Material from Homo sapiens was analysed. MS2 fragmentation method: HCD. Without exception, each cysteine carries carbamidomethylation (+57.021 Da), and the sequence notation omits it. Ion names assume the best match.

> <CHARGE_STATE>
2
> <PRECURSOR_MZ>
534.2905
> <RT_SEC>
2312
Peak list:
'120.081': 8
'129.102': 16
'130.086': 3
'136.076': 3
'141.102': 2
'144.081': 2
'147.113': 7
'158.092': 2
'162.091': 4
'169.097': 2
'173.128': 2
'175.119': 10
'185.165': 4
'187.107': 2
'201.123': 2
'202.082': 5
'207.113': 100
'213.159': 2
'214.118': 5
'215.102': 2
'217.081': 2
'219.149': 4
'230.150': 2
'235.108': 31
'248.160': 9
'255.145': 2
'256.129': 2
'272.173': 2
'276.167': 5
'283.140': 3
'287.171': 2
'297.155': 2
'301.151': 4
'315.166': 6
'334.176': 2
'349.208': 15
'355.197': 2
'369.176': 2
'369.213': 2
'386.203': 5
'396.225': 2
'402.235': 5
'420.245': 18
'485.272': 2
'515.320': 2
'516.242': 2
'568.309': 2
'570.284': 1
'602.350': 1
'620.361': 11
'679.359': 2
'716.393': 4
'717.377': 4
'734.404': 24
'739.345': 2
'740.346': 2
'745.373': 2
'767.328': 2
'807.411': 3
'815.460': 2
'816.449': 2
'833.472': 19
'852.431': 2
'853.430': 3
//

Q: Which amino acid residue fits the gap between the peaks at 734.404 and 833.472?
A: The spacing of 99.068 matches valine (V), whose residue mass is 99.068.

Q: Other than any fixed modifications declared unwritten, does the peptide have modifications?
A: No modification to report.

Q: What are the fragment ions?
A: 147.113 (y(1)); 248.160 (y(2)); 349.208 (y(3)); 420.245 (y(4)); 620.361 (y(6)); 734.404 (y(7)); 833.472 (y(8)); 235.108 (b(2)); 334.176 (b(3)); 129.102 (y(1)-H2O); 130.086 (y(1)-NH3); 230.150 (y(2)-H2O); 402.235 (y(4)-H2O); 515.320 (y(5)-H2O); 602.350 (y(6)-H2O); 716.393 (y(7)-H2O); 717.377 (y(7)-NH3); 815.460 (y(8)-H2O); 816.449 (y(8)-NH3); 207.113 (a(2)); 173.128 (int SI-CO); 201.123 (int SI); 202.082 (int NS); 214.118 (int VN); 283.140 (int VNS-H2O); 297.155 (int NSI-H2O); 301.151 (int VNS); 315.166 (int NSI); 386.203 (int NSIA); 120.081 (F immonium)

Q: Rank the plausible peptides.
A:
  SFVNSIATTK (99%)